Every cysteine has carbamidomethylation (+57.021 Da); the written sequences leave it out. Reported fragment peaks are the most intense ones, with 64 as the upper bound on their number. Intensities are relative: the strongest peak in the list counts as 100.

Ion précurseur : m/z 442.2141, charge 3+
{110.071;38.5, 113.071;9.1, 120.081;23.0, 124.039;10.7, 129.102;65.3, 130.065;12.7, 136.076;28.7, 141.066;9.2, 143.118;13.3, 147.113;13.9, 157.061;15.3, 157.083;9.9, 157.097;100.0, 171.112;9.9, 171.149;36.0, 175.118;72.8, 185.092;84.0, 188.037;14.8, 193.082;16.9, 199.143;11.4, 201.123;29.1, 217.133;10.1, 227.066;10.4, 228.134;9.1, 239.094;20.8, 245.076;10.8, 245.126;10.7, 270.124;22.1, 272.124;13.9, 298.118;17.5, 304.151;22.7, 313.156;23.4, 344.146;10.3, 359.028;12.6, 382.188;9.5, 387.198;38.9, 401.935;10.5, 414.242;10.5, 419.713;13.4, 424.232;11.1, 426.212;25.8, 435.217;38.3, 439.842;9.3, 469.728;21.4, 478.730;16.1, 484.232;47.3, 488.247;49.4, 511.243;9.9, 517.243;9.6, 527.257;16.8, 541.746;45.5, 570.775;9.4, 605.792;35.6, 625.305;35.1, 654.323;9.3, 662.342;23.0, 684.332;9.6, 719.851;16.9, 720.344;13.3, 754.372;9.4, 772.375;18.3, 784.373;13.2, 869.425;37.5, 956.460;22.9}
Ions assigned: 175.118 y1, 387.198 y3, 488.247 y4, 625.305 y5, 313.156 y5^2, 772.375 y6, 869.425 y7, 435.217 y7^2, 956.460 y8, 478.730 y8^2, 527.257 y9^2, 570.775 y10^2, 185.092 b2, 272.124 b3, 304.151 y5-H2O^2, 426.212 y7-H2O^2, 157.097 a2, 217.133 internal PF-CO, 245.126 internal PF, 382.188 internal PFH, 110.071 imm H, 120.081 imm F
First choice: SPSPSPFHTPDR, high, 99%
Modified residues: none; Formula: C58H85N17O19; Bond coverage: 9 of 11; Precursor neutral mass: 1323.620 Da; Stretches of unproven order: S1-P2, P10-D11

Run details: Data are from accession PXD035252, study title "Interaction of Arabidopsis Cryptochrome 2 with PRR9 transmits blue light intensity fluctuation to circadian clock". Organism of origin: Arabidopsis thaliana. Recorded for this sample: genotype: PRR9:PRR9-GFP transgenic; material: seedlings; treatment: blue light 40 µmol m-2 s-1; time: 5 h blue light from ZT0 (ZT5); medium: MS medium with 3% sucrose; extract: GFP-Trap immunoprecipitation of PRR9-GFP, on-bead trypsin digest. Digestion was done with trypsin. The spectra come from Orbitrap Fusion Lumos, and fragmentation was by HCD.